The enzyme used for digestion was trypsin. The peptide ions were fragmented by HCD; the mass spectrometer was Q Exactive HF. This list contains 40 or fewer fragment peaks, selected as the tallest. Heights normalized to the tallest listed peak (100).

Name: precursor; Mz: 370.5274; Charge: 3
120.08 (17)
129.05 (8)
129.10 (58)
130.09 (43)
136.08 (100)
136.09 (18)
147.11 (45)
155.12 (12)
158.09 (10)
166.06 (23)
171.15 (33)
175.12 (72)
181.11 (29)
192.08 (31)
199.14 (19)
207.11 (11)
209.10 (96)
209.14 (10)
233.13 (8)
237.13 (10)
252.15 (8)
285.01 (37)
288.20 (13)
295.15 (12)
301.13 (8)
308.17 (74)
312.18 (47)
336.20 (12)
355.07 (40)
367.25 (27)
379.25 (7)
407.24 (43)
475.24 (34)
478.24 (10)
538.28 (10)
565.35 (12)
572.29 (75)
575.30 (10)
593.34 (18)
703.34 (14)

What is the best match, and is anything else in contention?
AHVVMPYHR
Conf.: confident

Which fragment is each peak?
- imm(Y), 136.08
- y1-NH3, 158.09
- int(VV-CO), 171.15
- y1, 175.12
- a2, 181.11
- int(VV), 199.14
- b2, 209.10
- int(HV-CO), 209.14
- int(HV), 237.13
- y2-NH3, 295.15
- int(YH), 301.13
- b3, 308.17
- y2, 312.18
- int(HVV), 336.20
- a4, 379.25
- b4, 407.24
- y3, 475.24
- b5, 538.28
- y4, 572.29
- y5, 703.34

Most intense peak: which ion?
m/z 136.08 = imm(Y); the immonium ion of tyrosine.